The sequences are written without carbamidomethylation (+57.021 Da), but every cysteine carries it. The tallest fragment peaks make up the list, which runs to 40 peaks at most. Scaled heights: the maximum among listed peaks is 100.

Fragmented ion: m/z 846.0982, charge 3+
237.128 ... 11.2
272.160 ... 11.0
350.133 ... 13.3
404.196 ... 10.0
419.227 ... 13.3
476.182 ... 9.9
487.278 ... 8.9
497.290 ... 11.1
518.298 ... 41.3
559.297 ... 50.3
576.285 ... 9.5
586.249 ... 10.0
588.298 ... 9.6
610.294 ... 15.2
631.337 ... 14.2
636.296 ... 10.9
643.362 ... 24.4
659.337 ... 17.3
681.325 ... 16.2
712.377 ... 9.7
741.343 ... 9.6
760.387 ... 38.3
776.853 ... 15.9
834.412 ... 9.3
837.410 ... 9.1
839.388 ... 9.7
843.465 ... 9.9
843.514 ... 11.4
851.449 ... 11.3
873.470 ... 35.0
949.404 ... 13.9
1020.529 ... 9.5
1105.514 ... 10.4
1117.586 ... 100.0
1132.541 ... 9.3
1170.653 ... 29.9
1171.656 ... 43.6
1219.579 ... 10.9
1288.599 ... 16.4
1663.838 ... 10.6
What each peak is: 476.182 -> int QTN[Deamidated]M; 559.297 -> y11(2+); 588.298 -> y6; 643.362 -> b6; 659.337 -> y7; 760.387 -> y8; 873.470 -> y9; 1020.529 -> y10; 1117.586 -> y11; 1219.579 -> b11; 1288.599 -> b12-H2O; 1663.838 -> b15
Proposed peptide: IELSSLTQTN[Deamidated]MSLPFITATADGPK [55%] / IELSSLTQ[Deamidated]TNMSLPFITATADGPK [30%]
Localization is not certain.

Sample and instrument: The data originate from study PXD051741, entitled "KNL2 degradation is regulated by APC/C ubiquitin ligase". The sample was prepared from Arabidopsis thaliana. Conditions of this sample: extract: IgG bead affinity purification, in-gel tryptic digest. Enzyme used for proteolysis: trypsin. Analysis was carried out on maXis.